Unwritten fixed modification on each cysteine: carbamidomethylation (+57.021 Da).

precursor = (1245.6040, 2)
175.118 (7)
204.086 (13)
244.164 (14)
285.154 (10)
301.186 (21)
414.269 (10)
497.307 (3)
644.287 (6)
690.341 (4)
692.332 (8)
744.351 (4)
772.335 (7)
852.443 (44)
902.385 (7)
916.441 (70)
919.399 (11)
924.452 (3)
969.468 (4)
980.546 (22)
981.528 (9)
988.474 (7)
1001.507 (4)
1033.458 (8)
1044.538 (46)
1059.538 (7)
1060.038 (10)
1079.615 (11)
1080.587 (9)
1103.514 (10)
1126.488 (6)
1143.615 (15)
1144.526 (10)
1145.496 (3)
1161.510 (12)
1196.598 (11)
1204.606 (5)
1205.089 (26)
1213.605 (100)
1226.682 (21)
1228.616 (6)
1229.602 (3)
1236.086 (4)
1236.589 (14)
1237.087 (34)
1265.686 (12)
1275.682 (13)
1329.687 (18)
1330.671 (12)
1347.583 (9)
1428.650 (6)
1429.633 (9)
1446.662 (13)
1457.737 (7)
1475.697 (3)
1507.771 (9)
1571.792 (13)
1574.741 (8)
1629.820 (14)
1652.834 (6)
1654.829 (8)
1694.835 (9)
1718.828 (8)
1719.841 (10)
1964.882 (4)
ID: NGLTEEQFNQWVKPEEM[Oxidation]LGPK [secure]
Molecular formula: C110H168N28O36S
Theoretical neutral mass: 2489.1897 Da
Backbone bonds with an ion: 14 of 20
Stretches of unproven order: N1-L3, T4-E5, P14-E15, E16-M17, P20-K21
Ion assignments: 916.441 [y8]; 1044.538 [y9]; 852.443 [y8-CH4SO]; 1237.087 [precursor-NH3++]; 301.186 [y3]; 1329.687 [y11]; 1143.615 [y10]; 1236.589 [precursor-H2O++]; 244.164 [y2]; 1571.792 [y13]; 1446.662 [b12]; 1161.510 [b10]; 1265.686 [y11-CH4SO]; 919.399 [b8]; 285.154 [b3]; 414.269 [y4]; 1103.514 [y18++]; 1719.841 [y14 isotope]; 1429.633 [b12-NH3]; 1347.583 [b11]; 1718.828 [y14]; 1033.458 [b9]; 1574.741 [b13]; 988.474 [y16++]; 902.385 [b8-NH3]; 1457.737 [y12]; 772.335 [b7]; 644.287 [b6]; 1428.650 [b12-H2O]; 744.351 [a7]; 690.341 [y6]; 497.307 [y5-CH4SO]

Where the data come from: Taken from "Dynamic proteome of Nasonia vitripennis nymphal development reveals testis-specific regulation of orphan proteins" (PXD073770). Sample species: Nasonia vitripennis. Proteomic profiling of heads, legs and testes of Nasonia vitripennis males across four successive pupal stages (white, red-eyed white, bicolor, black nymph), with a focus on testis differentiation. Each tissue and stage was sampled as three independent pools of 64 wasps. Digest: trypsin. The instrument in this experiment was Q Exactive HF.